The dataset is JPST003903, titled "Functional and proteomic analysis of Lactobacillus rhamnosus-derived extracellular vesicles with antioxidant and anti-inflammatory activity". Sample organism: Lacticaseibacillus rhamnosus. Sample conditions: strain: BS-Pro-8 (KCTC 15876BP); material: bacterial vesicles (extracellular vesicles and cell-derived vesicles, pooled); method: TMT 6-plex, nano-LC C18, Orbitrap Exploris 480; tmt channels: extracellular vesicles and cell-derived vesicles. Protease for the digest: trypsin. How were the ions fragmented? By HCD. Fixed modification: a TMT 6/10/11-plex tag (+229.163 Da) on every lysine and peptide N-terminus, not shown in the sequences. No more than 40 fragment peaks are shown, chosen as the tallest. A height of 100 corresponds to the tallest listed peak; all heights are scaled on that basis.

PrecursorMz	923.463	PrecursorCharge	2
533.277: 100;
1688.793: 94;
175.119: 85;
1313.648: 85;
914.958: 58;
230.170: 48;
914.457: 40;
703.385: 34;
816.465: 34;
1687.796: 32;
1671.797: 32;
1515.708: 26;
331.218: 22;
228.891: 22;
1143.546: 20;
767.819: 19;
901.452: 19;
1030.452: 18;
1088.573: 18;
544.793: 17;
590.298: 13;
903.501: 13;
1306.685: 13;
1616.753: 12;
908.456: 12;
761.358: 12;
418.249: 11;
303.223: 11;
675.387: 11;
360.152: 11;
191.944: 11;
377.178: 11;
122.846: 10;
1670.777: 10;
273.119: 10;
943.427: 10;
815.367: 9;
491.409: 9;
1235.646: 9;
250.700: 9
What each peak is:
y1 +R	175.12
y3 +SD	377.18
y7	815.37
y8 +Q	943.43
y9 +S	1030.45
y10 +L	1143.55
y12 +GL	1313.65
y14 +SD	1515.71
b1 +T	331.22
b2 +S	418.25
b3 +D	533.28
b4 +G	590.30
b5 +L	703.39
b6 +L	816.47
b7 +S	903.50
b9 +QG	1088.57
b10 +F	1235.65
b11 +A	1306.69
b14 +YSD	1671.80
y2-NH3	273.12
y3-NH3	360.15
a1	303.22
a5	675.39
p-H2O^2	914.46
p-NH3^2	914.96
tag ion	230.17
Ranked matches:
1) TSDGLLSQGFAYSDR (very high, 99%)
Mods: only the fixed ones
Chemical formula: C77[13C]4H125N20[15N]O28
Share of listed intensity explained: 72%
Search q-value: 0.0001
Precursor neutral mass: 1844.911 Da